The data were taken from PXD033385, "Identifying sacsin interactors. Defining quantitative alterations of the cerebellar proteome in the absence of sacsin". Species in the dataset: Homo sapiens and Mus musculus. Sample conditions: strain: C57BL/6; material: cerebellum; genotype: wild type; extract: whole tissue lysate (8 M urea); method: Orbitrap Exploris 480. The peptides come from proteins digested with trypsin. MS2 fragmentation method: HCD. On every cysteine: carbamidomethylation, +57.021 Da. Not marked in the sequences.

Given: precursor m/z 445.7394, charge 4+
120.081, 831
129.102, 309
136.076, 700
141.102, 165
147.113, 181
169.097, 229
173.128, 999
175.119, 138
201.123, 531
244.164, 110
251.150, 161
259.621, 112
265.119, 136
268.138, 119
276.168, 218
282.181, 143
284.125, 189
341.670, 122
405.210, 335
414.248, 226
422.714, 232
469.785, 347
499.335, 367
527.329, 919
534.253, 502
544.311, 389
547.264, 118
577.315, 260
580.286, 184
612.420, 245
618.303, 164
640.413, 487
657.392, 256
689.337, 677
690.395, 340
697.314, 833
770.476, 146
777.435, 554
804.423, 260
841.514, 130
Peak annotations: imm. F = 120.08, y1-H2O = 129.10, y1 = 147.11, y2 = 244.16, b2 = 251.15, int. PAL = 282.18, int. DPA = 284.13, y9²⁺ = 469.79, y5 = 544.31, b5 = 580.29, y6 = 657.39, y7 = 770.48, y8 = 841.51
Proposed peptide: IHNNTFDPALIGDKPK
Posterior probability: 99%
Modified residues: none
Monoisotopic mass: 1778.9315 Da
Bond coverage: 9 of 15
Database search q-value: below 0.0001
Source protein: MAP kinase-activating death domain protein (Madd, Q80U28)
Protein positions: 565-580
Observed mass: 1778.928 Da
Order not shown by the fragments: I1-H2, N3-T5, F6-D7, G12-K14
Probable co-eluting peptide: RISGLIYEETR (3+), giving y1 = 175.12, y2 = 276.17, y3 = 405.21, b4 = 414.25, b5 = 527.33, y4 = 534.25, b6 = 640.41, y5 = 697.31